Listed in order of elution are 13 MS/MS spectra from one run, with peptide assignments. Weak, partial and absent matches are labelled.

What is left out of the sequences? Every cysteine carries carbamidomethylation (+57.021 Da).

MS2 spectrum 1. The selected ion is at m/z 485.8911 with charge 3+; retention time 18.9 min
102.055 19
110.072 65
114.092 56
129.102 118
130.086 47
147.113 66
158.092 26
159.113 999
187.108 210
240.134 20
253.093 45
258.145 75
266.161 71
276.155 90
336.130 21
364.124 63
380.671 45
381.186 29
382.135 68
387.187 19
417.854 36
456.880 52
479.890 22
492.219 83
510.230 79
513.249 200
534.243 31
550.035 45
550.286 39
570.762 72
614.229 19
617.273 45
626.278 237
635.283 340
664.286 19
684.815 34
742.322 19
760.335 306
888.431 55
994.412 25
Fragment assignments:
- y1 +K, 147.113
- y2 +E, 276.155
- y4 +EE, 534.243
- y6 +PE, 760.335
- y6++, 380.671
- y7 +K, 888.431
- y8++ +H, 513.249
- y9++ +D, 570.762
- y10++ +E, 635.283
- y11++ +V, 684.815
- y11+++, 456.880
- b2 +SV, 187.108
- y1-H2O, 129.102
- y1-NH3, 130.086
- y2-H2O, 258.145
- y3-H2O, 387.187
- y6-H2O, 742.322
- y10-H2O++, 626.278
- a2, 159.113
- p-H2O+++, 479.890
- DH internal, 253.093
- HK internal, 266.161
- EDH-H2O internal, 364.124
- DHK internal, 381.186
- EDH internal, 382.135
- EDHK internal, 510.230
- PEEEE internal, 614.229
- immonium E, 102.055
- immonium H, 110.072
Assignment: SVEDHKPEEEEK
Match probability: 0.99
Monoisotopic mass: 1454.6525 Da; Cleavages seen: 9 of 11

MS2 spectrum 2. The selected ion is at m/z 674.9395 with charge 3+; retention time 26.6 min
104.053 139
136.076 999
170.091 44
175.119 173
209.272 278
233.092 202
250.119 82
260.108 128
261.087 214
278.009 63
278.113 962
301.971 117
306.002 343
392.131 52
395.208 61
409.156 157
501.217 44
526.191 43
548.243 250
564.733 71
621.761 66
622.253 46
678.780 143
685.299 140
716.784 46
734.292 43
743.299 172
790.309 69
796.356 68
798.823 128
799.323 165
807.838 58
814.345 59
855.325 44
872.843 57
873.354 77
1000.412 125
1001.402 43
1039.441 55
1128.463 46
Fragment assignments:
- y1 +R, 175.119
- y5, 548.243
- y6 +H, 685.299
- y7 +E, 814.345
- y9 +GE, 1000.412
- y11 +GA, 1128.463
- y11++, 564.733
- y12++ +N, 621.761
- y13++ +N, 678.780
- y14++ +E, 743.299
- y16++ +MQ, 872.843
- b2 +YN, 278.113
- b3 +M, 409.156
- y14-H2O++, 734.292
- y15-NH3++, 798.823
- b2-H2O, 260.108
- b2-NH3, 261.087
- b3-NH3, 392.131
- a2, 250.119
- immonium M, 104.053
- immonium Y, 136.076
- y15-NH3++ isotope, 799.323
Assignment: YNMQENNGAGEEHGSNDR with an M+1 precursor
Match probability: 0.99
Monoisotopic mass: 2020.7929 Da; Cleavages seen: 11 of 17

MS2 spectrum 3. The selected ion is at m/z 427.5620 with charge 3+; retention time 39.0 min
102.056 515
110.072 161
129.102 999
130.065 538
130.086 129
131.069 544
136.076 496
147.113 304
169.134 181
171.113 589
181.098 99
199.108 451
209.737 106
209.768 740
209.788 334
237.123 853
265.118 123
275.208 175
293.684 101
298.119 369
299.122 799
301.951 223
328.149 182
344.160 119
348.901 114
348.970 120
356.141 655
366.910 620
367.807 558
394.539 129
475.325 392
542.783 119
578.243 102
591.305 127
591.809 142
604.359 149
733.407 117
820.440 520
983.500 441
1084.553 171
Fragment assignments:
- y1 +K, 147.113
- y2 +K, 275.208
- y4 +SL, 475.325
- y5 +E, 604.359
- y6 +E, 733.407
- y7 +S, 820.440
- y8 +Y, 983.500
- y9 +T, 1084.553
- y9++, 542.783
- y10++ +P, 591.305
- y10+++, 394.539
- y1-H2O, 129.102
- y1-NH3, 130.086
- y5-H2O++, 293.684
- a2, 169.134
- PTYSE internal, 578.243
- immonium E, 102.056
- immonium Y, 136.076
- y10++ isotope, 591.809
Assignment: VPTYSEESLKK
Match probability: 0.99
Monoisotopic mass: 1279.6660 Da; Cleavages seen: 9 of 10

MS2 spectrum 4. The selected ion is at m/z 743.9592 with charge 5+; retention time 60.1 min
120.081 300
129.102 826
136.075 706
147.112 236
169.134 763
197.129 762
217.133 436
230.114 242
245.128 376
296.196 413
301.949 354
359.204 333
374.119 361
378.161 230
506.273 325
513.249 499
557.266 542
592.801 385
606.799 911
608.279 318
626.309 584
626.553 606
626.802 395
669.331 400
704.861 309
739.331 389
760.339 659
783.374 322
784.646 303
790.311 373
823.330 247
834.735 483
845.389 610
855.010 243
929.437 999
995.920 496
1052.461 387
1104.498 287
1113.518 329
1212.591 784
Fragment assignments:
- y1 +K, 147.112
- y6, 760.339
- y8++ +HK, 513.249
- y14++, 845.389
- y16++ +PA, 929.437
- y22+++, 834.735
- b2 +FP, 245.128
- b11, 1113.518
- b11++, 557.266
- b12 +V, 1212.591
- b12++, 606.799
- b14++ +PV, 704.861
- y1-H2O, 129.102
- a2, 217.133
- VP-CO internal, 169.134
- VP internal, 197.129
- VPV internal, 296.196
- immonium F, 120.081
Assignment: FPLGEKPGGDDVPVVTTM(+15.99)PAPHSVEDHKPEEEEK with an M+2 precursor
Match probability: 0.90
Monoisotopic mass: 3712.7567 Da; Cleavages seen: 9 of 33

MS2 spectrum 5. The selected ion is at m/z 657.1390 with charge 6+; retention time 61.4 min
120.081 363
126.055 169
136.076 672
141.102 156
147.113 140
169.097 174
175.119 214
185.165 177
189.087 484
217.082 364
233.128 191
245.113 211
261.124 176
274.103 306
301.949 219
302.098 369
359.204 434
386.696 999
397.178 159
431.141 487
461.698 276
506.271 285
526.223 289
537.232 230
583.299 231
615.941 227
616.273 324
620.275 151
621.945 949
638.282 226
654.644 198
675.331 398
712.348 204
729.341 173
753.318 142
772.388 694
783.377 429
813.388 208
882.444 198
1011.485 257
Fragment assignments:
- y1 +R, 175.119
- y5, 675.331
- y6 +P, 772.388
- y6++, 386.696
- b2 +SE, 217.082
- b6, 753.318
- a2, 189.087
- EPYF internal, 537.232
- PYFET internal, 638.282
- immonium F, 120.081
- immonium Y, 136.076
Assignment: SEPYFETPAPPPSFGHVSHVGHQSPNESYPPEHHR with an M+3 precursor
Match probability: 0.35
Other possibilities: SEPYFETPAPPPSFGHVSHVGHQSPN(+0.98)ESYPPEHHR with an M+2 precursor - 0.15; SEPYFETPAPPPSFGHVSHVGHQ(+0.98)SPNESYPPEHHR with an M+2 precursor - 0.05
Either deamidation, or the instrument picked a heavier isotope.

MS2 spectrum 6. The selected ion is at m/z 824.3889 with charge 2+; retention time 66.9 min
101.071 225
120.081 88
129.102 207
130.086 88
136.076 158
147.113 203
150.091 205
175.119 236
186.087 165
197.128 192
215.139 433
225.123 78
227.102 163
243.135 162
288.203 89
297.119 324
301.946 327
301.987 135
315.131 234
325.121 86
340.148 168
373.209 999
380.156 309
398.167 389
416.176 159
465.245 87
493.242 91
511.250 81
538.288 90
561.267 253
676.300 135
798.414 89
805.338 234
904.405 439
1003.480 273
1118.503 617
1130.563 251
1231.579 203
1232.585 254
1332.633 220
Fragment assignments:
- y1 +K, 147.113
- y3 +PE, 373.209
- y5 +GM, 561.267
- y6 +D, 676.300
- y7 +E, 805.338
- y8 +V, 904.405
- y9 +V, 1003.480
- y10 +D, 1118.503
- y11 +L, 1231.579
- y12 +T, 1332.633
- b3 +EGQ, 315.131
- b4 +T, 416.176
- y1-H2O, 129.102
- y1-NH3, 130.086
- y9-H2O++, 493.242
- b3-H2O, 297.119
- b4-H2O, 398.167
- b5-H2O, 511.250
- GQ internal, 186.087
- TL-H2O internal, 197.128
- TL internal, 215.139
- PE internal, 227.102
- immonium Q, 101.071
- y11 isotope, 1232.585
Assignment: EGQTLDVVEDGMPEK with an M+1 precursor
Match probability: 0.99
Monoisotopic mass: 1645.7505 Da; Cleavages seen: 10 of 14

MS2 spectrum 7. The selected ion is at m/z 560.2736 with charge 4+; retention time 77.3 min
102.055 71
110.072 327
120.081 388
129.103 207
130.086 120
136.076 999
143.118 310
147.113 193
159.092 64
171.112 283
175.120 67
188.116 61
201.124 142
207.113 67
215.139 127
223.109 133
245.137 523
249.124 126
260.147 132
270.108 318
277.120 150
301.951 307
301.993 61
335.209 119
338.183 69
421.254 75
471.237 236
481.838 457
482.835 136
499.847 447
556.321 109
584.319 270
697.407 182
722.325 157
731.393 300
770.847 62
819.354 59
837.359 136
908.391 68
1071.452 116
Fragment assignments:
- y1 +K, 147.113
- y5, 722.325
- y6 +D, 837.359
- y7 +A, 908.391
- y8 +Y, 1071.452
- y13++, 770.847
- b4, 471.237
- b5 +L, 584.319
- b6 +L, 697.407
- y1-H2O, 129.103
- y1-NH3, 130.086
- y6-H2O, 819.354
- a2, 207.113
- a5, 556.321
- PGD internal, 270.108
- AVHL internal, 421.254
- immonium H, 110.072
- immonium Y, 136.076
Assignment: YAVHLLPGDLSYADYM(+15.99)QHK with an M+1 precursor
Match probability: 0.90
Monoisotopic mass: 2236.0623 Da; Cleavages seen: 8 of 18; Taxon: Arabidopsis thaliana

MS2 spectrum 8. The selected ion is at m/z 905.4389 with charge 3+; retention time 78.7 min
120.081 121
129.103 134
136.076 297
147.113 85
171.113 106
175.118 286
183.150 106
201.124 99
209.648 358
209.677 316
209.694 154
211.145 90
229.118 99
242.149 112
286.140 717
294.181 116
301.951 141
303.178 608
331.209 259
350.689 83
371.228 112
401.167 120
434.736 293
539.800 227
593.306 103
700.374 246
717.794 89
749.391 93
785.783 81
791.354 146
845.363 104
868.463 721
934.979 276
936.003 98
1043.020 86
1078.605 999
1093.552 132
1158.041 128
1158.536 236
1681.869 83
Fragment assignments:
- y1 +R, 175.118
- y2 +Q, 303.178
- y6, 700.374
- y6++, 350.689
- y8 +PA, 868.463
- y8++, 434.736
- y10 +PL, 1078.605
- y10++, 539.800
- y18++, 934.979
- y20++ +DT, 1043.020
- y22++ +DD, 1158.041
- b2 +IG, 171.113
- b3 +D, 286.140
- b8, 845.363
- LP-CO internal, 183.150
- DL-CO internal, 201.124
- LP internal, 211.145
- DL internal, 229.118
- GAL internal, 242.149
- GDLD internal, 401.167
- immonium Y, 136.076
- y22++ isotope, 1158.536
Assignment: IGDLDDDTPDYSSGALPLPAPGKDQR with an M+1 precursor
Match probability: 0.90
Monoisotopic mass: 2712.2879 Da; Cleavages seen: 10 of 25

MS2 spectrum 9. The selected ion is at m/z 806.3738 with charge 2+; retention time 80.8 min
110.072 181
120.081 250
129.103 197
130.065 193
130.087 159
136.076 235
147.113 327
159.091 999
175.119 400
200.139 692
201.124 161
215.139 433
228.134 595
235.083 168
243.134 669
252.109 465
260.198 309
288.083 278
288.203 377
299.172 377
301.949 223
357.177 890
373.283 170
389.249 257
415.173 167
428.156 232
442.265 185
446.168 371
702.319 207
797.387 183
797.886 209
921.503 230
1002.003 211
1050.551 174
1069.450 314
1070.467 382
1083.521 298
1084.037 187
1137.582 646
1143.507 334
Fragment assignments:
- y1 +K, 147.113
- y2 +L, 260.198
- y3 +L, 373.283
- y8, 921.503
- y9 +E, 1050.551
- y10 +S, 1137.582
- b3 +DDG, 288.083
- y1-H2O, 129.103
- y1-NH3, 130.087
- DGWS internal, 446.168
- immonium W, 159.091
Assignment: DDGWSENM(+15.99)SSLLLK with an M+1 precursor
Match probability: 0.99
Monoisotopic mass: 1609.7294 Da; Cleavages seen: 7 of 13

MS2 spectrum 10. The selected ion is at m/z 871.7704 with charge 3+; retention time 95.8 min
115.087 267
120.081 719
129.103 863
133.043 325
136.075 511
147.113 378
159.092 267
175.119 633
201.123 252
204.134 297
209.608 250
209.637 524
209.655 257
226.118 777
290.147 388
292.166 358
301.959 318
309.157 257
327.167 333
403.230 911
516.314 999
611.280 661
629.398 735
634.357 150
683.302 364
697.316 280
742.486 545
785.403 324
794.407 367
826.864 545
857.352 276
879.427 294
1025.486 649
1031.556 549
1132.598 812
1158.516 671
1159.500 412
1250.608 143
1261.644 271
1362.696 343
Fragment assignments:
- y1 +R, 175.119
- y2 +D, 290.147
- y3 +L, 403.230
- y4 +I, 516.314
- y5 +L, 629.398
- y6 +L, 742.486
- y8 +CE, 1031.556
- y9 +T, 1132.598
- y10 +E, 1261.644
- y11 +T, 1362.696
- y13++ +PQ, 794.407
- b2 +YK, 292.166
- b5 +QTI, 634.357
- b8 +EDF, 1025.486
- b10 +PQ, 1250.608
- y13-H2O++, 785.403
- PQ internal, 226.118
- PQT-H2O internal, 309.157
- PQT internal, 327.167
- immonium F, 120.081
- immonium C(cam), 133.043
- immonium Y, 136.075
Assignment: YKQTIEDFPQTETCELLILDR with an M+1 precursor
Match probability: 0.99
Monoisotopic mass: 2611.2840 Da; Cleavages seen: 13 of 20

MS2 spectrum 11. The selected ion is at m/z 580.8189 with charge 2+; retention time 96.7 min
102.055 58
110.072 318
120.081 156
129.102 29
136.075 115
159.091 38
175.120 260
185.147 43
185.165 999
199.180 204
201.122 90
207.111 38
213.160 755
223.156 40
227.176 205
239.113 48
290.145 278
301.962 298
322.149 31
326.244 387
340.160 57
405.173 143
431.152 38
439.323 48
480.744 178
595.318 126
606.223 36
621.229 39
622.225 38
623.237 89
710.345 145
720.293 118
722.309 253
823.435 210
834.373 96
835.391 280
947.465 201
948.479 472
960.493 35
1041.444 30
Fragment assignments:
- y1 +R, 175.120
- y2 +D, 290.145
- y3 +D, 405.173
- y4 +W(+31.99), 623.237
- y5 +V, 722.309
- y6 +L, 835.391
- y7 +L, 948.479
- b2 +VL, 213.160
- b3 +L, 326.244
- b4 +L, 439.323
- y4-NH3, 606.223
- a2, 185.165
- LL-CO internal, 199.180
- LL internal, 227.176
- immonium W, 159.091
Assignment: VLLLVW(+31.99)DDR
Match probability: 0.60
Other possibilities: VILLVW(+31.99)DDR - 0.30
Mass alone cannot separate the I and L versions.

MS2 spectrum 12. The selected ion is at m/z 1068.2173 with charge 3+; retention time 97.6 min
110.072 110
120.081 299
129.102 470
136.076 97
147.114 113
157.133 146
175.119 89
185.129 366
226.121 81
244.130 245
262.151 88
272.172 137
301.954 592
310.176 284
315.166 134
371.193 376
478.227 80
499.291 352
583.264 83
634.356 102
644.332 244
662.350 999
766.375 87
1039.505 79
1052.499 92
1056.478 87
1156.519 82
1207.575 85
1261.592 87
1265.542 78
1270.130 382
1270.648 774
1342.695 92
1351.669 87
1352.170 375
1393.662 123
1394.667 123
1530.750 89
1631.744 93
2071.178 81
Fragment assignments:
- y1 +K, 147.114
- y2 +Y, 310.176
- y13, 1393.662
- y15 +TH, 1631.744
- y23++, 1270.130
- y24++ +Y, 1351.669
- b2 +AL, 185.129
- b4 +AD, 371.193
- b5 +K, 499.291
- b6 +Y, 662.350
- y1-H2O, 129.102
- b6-H2O, 644.332
- a2, 157.133
- a6, 634.356
- DK internal, 244.130
- ADK internal, 315.166
- ADKY internal, 478.227
- immonium H, 110.072
- immonium F, 120.081
- immonium Y, 136.076
- y24++ isotope, 1352.170
- y13 isotope, 1394.667
Assignment: ALADKYPEENLLLVTHGEGVGTTFSTFYK with an M+2 precursor
Match probability: 0.85
Monoisotopic mass: 3199.6077 Da; Cleavages seen: 8 of 28

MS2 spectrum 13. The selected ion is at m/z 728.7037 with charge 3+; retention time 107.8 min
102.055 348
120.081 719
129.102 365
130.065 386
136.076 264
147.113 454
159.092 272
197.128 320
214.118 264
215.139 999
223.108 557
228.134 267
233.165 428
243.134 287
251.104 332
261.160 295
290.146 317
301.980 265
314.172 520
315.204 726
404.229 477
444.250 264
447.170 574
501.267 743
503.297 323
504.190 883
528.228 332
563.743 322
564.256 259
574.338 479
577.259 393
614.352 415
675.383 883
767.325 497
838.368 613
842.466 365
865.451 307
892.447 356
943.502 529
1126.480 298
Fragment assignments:
- y1 +K, 147.113
- y3 +PA, 315.204
- y4 +E, 444.250
- y5 +G, 501.267
- y6 +I, 614.352
- y8 +DL, 842.466
- y9 +T, 943.502
- b9++, 528.228
- b10 +A, 1126.480
- b10++, 563.743
- y1-H2O, 129.102
- a1, 102.055
- IEA internal, 314.172
Assignment: EDVHM(+15.99)NIEAALTDLIGEPAK with an M+2 precursor
Match probability: 0.90
Monoisotopic mass: 2181.0623 Da; Cleavages seen: 9 of 19

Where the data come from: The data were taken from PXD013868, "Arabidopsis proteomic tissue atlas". In terms of species, the sample is from Arabidopsis thaliana. Conditions of this sample: strain: Columbia-0; genotype: wild type. enzyme=trypsin. Fragment spectra were generated by HCD and measured on Q Exactive HF.